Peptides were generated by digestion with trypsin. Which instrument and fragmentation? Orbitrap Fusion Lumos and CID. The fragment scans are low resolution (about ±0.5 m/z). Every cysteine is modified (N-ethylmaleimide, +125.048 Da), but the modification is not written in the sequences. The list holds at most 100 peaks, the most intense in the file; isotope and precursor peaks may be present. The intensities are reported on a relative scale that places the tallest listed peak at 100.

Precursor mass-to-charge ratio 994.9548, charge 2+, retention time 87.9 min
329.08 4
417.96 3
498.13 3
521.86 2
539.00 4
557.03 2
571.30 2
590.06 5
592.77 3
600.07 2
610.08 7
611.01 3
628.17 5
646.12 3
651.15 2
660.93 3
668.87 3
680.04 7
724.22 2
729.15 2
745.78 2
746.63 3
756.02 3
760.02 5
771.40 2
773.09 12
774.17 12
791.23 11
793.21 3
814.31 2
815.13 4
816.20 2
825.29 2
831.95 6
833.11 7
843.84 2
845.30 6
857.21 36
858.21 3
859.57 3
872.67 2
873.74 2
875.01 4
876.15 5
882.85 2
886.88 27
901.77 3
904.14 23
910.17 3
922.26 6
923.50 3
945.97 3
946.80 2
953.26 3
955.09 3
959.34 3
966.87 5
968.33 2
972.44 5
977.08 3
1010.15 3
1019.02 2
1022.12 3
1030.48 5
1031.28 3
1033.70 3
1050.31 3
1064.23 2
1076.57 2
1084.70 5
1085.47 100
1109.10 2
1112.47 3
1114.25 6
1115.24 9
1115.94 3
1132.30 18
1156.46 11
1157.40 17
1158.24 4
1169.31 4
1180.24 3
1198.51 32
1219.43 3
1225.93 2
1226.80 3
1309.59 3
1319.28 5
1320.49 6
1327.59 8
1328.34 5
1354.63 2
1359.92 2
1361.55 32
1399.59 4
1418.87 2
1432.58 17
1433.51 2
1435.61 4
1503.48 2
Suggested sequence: ELNEAAYICPGLGDAGDR (0.99)
Modifications: only the fixed ones | Molecular formula: C84H129N23O31S | Theoretical neutral mass: 1987.8946 Da | Error: +0.2 ppm | Intensity explained: 51% | Backbone bonds with an ion: 7 of 17 | Observed mass: 1987.895 Da | Stretches of unproven order: E1-A5, P10-L12, G13-D14, A15-R18
Annotated peaks: 417.96 [y4], 590.06 [y6], 610.08 [b6-18], 628.17 [b6], 773.09 [b7-18], 774.17 [b7-17], 791.23 [b7], 857.21 [y9], 858.21 [y9+i], 904.14 [b8], 1085.47 [y10], 1115.24 [b9-17], 1132.30 [b9], 1198.51 [y11], 1361.55 [y12], 1399.59 [b12], 1432.58 [y13], 1433.51 [y13+i]